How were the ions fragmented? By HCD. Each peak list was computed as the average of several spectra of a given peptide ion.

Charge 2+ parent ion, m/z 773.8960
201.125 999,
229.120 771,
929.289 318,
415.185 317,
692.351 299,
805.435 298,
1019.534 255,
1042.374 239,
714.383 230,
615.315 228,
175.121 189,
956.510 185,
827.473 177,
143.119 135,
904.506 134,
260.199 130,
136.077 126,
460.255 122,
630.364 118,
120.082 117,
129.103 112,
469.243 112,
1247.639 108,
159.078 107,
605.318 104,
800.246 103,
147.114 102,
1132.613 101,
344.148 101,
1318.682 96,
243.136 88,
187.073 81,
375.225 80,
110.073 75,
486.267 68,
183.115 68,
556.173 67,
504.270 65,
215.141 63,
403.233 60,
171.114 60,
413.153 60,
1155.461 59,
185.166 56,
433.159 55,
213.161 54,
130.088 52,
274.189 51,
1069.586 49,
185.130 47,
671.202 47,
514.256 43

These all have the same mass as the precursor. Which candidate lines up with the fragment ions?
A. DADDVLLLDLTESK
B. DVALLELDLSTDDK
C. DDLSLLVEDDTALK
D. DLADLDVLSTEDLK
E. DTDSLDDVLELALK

DLADLDVLSTEDLK, choice D.

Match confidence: confident, 99%
Peaks accounted for: {"a2": 201.125, "b2": 229.120, "b4": 415.185, "y6": 692.351, "y7": 805.435, "y9": 1019.534, "y11-H2O^2": 615.315, "y8": 904.506, "y2": 260.199, "y1-H2O": 129.103, "y11": 1247.639, "int. AD-CO": 159.078, "y5": 605.318, "y1": 147.114, "y10": 1132.613, "int. DLD": 344.148, "y12": 1318.682, "int. AD": 187.073, "y3": 375.225, "y4-H2O": 486.267, "y4": 504.270, "int. VL-CO": 185.166, "int. STED": 433.159, "int. VL": 213.161, "y1-NH3": 130.088, "int. LA": 185.130}